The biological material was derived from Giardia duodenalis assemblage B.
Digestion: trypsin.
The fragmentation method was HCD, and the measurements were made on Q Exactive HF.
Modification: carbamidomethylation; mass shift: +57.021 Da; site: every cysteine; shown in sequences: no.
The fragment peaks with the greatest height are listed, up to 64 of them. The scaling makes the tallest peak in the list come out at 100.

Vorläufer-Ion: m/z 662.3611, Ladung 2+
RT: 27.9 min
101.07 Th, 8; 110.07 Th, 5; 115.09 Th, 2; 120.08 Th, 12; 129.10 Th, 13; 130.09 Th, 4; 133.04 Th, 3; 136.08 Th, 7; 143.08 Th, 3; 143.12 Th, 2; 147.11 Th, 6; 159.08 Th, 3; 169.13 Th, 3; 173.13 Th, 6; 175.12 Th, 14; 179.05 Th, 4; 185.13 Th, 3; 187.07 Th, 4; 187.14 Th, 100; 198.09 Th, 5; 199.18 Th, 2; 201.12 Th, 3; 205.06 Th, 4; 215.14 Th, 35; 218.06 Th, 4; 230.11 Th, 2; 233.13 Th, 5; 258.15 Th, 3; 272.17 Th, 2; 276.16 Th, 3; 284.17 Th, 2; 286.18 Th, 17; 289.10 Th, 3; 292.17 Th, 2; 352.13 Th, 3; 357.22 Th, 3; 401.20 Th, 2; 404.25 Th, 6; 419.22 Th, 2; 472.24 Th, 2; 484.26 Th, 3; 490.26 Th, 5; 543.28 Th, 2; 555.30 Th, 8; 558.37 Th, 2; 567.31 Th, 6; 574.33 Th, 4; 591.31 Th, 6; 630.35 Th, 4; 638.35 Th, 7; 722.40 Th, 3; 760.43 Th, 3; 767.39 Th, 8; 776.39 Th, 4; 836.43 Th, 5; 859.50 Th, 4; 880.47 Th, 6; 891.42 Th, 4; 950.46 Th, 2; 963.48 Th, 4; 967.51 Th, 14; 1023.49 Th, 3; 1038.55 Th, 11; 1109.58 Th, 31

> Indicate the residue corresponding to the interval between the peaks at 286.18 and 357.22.
The gap is 71.04, which matches alanine (A), residue mass 71.04.

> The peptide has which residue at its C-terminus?
Lysine, symbol K.

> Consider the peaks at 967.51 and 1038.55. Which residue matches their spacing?
Difference 71.04, in line with alanine (A) (residue mass 71.04).

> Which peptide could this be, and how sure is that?
1. TIAASLEAYKEK, 0.99

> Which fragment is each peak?
m/z 115.09: AA-CO internal
m/z 129.10: y1-H2O
m/z 130.09: y1-NH3
m/z 136.08: immonium Y
m/z 143.08: AA internal
m/z 147.11: y1
m/z 159.08: AS internal
m/z 173.13: SL-CO internal
m/z 185.13: IA internal
m/z 187.14: a2
m/z 201.12: SL internal
m/z 215.14: b2
m/z 230.11: AAS internal
m/z 258.15: y2-H2O
m/z 276.16: y2
m/z 286.18: b3
m/z 292.17: YK internal
m/z 357.22: b4
m/z 401.20: ASLE internal
m/z 404.25: y3
m/z 484.26: y8++
m/z 555.30: y10++
m/z 567.31: y4
m/z 638.35: y5
m/z 767.39: y6
m/z 880.47: y7
m/z 967.51: y8
m/z 1038.55: y9
m/z 1109.58: y10

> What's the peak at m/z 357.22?
For m/z 357.22, the assignment is b4: the first 4 residues (TIAA), charge 1+.

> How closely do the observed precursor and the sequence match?
The m/z calculates to 662.3614, so the error is -0.4 ppm.